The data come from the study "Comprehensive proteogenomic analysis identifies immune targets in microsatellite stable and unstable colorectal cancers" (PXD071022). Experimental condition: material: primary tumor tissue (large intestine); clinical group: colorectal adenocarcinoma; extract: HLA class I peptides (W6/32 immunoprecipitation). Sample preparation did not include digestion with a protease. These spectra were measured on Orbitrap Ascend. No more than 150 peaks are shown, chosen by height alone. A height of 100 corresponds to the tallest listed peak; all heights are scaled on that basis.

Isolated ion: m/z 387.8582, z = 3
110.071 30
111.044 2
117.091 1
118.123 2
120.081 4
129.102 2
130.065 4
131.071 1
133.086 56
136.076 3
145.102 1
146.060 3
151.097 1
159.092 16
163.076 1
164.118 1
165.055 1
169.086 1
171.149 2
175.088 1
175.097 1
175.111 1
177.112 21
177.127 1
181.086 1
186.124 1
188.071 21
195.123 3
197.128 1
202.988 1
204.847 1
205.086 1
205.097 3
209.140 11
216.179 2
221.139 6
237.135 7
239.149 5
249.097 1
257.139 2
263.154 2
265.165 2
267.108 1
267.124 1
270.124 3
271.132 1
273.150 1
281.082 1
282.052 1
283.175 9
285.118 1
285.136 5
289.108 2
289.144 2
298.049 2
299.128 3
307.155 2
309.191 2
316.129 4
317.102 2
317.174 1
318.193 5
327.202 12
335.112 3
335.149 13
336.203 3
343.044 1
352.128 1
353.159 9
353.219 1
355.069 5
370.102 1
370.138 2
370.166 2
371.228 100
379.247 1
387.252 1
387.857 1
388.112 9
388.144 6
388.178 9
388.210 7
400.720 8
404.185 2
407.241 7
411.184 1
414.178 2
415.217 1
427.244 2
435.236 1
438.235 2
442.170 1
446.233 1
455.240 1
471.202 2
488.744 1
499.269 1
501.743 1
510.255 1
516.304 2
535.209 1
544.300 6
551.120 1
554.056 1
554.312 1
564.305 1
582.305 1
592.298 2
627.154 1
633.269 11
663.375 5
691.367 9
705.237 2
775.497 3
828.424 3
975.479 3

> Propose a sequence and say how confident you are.
HVVAHFHEW (prob. 0.99)

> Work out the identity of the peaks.
110.071 is imm. H; 120.081 is imm. F; 159.092 is imm. W; 205.097 is y1; 209.140 is a2; 237.135 is b2; 316.129 is y2-H2O; 318.193 is b3-H2O; 336.203 is b3; 379.247 is a4; 387.857 is precursor 3+; 407.241 is b4; 414.178 is int(FHE); 455.240 is int(VAHF); 471.202 is y3; 516.304 is a5; 544.300 is b5; 663.375 is a6; 691.367 is b6; 828.424 is b7

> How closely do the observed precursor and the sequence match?
Theoretical m/z = 387.8578, thus error = +1.0 ppm.

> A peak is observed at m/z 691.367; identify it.
The ion at m/z 691.367 is b6, corresponding to the first 6 residues (HVVAHF), charge 1+.

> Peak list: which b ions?
b2, b3, b4, b5, b6 and b7.

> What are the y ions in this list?
y1 and y3.